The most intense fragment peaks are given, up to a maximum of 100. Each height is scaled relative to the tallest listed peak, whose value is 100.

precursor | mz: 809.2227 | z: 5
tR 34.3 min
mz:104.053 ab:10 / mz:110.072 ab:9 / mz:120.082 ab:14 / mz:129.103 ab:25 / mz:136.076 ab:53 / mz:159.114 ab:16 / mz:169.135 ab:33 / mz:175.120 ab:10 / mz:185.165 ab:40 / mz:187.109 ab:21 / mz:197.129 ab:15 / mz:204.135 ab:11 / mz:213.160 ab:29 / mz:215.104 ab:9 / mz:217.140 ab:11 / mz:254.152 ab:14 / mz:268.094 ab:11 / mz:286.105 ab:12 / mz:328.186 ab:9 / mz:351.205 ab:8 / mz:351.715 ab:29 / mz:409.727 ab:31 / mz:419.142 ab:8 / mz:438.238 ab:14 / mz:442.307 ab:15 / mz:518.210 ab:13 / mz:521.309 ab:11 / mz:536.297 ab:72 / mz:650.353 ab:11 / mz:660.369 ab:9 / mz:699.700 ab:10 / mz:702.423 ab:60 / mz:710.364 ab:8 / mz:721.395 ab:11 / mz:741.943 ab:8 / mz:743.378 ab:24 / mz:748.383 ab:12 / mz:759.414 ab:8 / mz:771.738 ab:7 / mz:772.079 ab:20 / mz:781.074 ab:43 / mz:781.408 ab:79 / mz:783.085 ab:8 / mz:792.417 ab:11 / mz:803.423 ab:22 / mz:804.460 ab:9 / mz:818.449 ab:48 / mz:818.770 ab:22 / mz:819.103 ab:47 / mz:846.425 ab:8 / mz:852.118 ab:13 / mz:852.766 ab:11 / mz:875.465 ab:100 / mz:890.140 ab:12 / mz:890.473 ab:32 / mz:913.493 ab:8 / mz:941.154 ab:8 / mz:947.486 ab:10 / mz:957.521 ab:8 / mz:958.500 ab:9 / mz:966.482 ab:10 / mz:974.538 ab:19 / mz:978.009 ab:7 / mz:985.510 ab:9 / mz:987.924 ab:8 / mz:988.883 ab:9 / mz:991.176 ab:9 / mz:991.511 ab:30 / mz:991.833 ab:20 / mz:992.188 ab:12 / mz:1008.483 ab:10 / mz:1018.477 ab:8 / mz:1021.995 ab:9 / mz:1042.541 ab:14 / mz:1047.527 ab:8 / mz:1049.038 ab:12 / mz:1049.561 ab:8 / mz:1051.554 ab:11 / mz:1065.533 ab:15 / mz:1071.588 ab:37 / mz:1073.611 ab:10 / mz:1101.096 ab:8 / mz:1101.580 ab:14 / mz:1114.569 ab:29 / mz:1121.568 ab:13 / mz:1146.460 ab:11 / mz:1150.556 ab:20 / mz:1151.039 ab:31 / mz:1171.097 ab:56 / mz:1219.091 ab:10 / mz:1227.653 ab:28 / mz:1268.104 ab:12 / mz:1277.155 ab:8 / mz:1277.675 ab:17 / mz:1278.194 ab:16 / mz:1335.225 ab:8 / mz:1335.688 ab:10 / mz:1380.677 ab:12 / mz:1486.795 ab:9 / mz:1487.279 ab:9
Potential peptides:
1. VIVDDGIKHVKENRNTYDMIIVDSTDPVGPAEGLFGK (90%)
Modified residues: none
Calculated mass: 4041.0517 Da
Share of listed intensity explained: 58%
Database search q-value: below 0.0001
Observed mass: 4041.077 Da
Stretches of unproven order: V1-I2, V3-D18, V22-D23, S24-D26, G33-L34, G36-K37
Peak annotations: immonium M (104.053); immonium H (110.072); immonium F (120.082); y1-H2O (129.103); immonium Y (136.076); int. PV-CO (169.135); a2 (185.165); y2-NH3 (187.109); int. PV (197.129); y2 (204.135); b2 (213.160); int. VD (215.104); int. PVG (254.152); int. IVD (328.186); y3 (351.205); y8++ (409.727); int. DSTD (419.142); y9++ (438.238); y5 (521.309); y11++ (536.297); y6 (650.353); b18+++ (699.700); y7 (721.395); b19+++ (743.378); b20+++ (781.074); b20+++ isotope (781.408); y8 (818.449); b21+++ (818.770); b21+++ isotope (819.103); y9 (875.465); b23+++ (890.140); b23+++ isotope (890.473); y10-NH3 (957.521); y10 (974.538); b26+++ (991.176); b18++ (1049.038); y11 (1071.588); b19++ (1114.569); b20++ (1171.097); b21++ (1227.653)

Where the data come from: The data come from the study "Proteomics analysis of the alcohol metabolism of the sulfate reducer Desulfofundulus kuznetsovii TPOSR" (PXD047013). The sample analysed here came from Desulfofundulus sp. TPOSR. Sample conditions: strain: TPOSR (DSM 110707); genome: GCF_011393055.1; material: cells; treatment: lactate (20 mM) as electron donor; time: mid-exponential phase. The digesting enzyme was trypsin. Spectra were recorded on Orbitrap Exploris 480 using HCD fragmentation.